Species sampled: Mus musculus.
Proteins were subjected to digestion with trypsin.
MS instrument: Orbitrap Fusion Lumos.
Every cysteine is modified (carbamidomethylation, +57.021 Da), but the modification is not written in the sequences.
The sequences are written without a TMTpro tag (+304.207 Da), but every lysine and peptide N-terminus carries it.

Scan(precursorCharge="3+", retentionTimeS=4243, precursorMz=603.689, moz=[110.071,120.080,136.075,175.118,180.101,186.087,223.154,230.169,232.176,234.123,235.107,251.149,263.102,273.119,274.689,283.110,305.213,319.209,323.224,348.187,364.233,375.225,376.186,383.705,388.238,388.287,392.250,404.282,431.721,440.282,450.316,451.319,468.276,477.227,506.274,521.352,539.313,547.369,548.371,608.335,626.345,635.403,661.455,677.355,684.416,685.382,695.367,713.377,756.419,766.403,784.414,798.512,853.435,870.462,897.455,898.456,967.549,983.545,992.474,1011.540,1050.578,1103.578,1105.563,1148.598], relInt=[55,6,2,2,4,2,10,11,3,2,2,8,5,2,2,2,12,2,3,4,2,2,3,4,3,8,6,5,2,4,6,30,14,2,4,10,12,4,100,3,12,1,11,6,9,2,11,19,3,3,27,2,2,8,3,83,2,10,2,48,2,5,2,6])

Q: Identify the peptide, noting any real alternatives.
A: YASSANLHLPK - almost certain

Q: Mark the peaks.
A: 451.32 y(1), 548.37 y(2), 274.69 y(2)++, 661.46 y(3), 798.51 y(4), 468.28 b(1), 539.31 b(2), 626.35 b(3), 713.38 b(4), 784.41 b(5), 898.46 b(6), 1011.54 b(7), 1148.60 b(8), 608.34 b(3)-H2O, 695.37 b(4)-H2O, 766.40 b(5)-H2O, 440.28 a(1), 685.38 a(4), 756.42 a(5), 870.46 a(6), 983.55 a(7), 186.09 int. AN, 223.15 int. LH-CO, 251.15 int. LH, 273.12 int. SAN, 364.23 int. LHL, 110.07 immonium H, 136.08 immonium Y, 305.21 tag ion

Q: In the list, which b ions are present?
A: b1, b2, b3, b4, b5, b6, b7 and b8.

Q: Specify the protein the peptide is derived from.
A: Alpha-1-antiproteinase (SERPINA1, P34955, Bos taurus), residues 302 to 312.

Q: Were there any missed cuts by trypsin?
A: No.

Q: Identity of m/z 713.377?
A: Identity of m/z 713.377: b(4) - the first 4 residues (YASS), charge 1+.